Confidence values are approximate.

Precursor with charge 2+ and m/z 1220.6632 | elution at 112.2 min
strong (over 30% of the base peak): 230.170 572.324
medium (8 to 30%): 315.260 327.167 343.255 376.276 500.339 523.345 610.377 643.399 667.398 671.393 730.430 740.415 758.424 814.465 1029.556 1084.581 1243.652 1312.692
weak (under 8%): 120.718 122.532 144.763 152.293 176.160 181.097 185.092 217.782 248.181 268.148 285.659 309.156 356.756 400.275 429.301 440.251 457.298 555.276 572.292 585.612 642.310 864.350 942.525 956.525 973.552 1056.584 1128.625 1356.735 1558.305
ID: [TMT6plex]-LGGDVSPTQIDVSQFGSFK[TMT6plex]
P(correct): 99%
Runners-up: nothing close
Molecular formula: C104[13C]8H176N24[15N]2O34
Precursor mass error: +2.7 ppm
Backbone bonds with an ion: 17 of 18
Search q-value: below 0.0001
Assignments: 572.324 b(4), 230.170 intact tag, 671.393 b(5), 376.276 y(1), 758.424 b(6), 343.255 b(1), 814.465 y(5), 667.398 y(4), 1029.556 y(7), 523.345 y(2), 315.260 a(1), 730.430 a(6), 610.377 y(3), 1084.581 b(9), 1312.692 b(11), 1243.652 y(9), 327.167 int. PTQ, 740.415 b(6)-18, 643.399 a(5), 942.525 y(6), 555.276 int. PTQID, 309.156 int. PTQ-18, 457.298 b(3), 1128.625 y(8), 400.275 b(2), 1056.584 a(9), 429.301 a(3), 1356.735 y(10), 185.092 int. SP, 956.525 b(8), 440.251 int. PTQI

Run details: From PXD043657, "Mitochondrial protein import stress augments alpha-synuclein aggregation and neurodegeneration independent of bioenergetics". Taxonomy: Mus musculus. Proteins were digested with trypsin. Source instrument: Orbitrap Fusion Lumos.